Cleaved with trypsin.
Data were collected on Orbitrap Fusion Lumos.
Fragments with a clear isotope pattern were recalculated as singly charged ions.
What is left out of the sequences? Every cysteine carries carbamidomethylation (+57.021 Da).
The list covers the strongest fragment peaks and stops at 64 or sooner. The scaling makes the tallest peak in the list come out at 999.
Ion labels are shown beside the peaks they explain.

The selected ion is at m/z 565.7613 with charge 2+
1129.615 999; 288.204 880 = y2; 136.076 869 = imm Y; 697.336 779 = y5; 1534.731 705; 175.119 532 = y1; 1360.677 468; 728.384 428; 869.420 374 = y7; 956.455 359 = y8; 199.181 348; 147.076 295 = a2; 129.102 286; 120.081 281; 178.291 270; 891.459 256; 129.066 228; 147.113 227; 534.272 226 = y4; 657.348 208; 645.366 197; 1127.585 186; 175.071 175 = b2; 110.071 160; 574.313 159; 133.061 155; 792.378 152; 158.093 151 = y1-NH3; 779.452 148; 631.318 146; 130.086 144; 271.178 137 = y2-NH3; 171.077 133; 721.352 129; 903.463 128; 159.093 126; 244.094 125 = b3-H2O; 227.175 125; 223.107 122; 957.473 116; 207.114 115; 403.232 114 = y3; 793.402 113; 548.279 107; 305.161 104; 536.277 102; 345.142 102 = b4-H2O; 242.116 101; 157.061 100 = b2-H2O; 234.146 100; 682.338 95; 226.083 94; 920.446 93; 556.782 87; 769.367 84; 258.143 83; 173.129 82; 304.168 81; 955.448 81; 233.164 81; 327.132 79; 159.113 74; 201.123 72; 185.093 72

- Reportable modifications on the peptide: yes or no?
  The answer is no.

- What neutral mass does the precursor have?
  The value is 1129.508 Da, the product of (m/z − 1.00728) and 2.

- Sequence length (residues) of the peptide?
  10 amino acid residues.

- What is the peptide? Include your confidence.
  SSSTAYMDLR
Reliability: 99%

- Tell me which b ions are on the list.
  b2.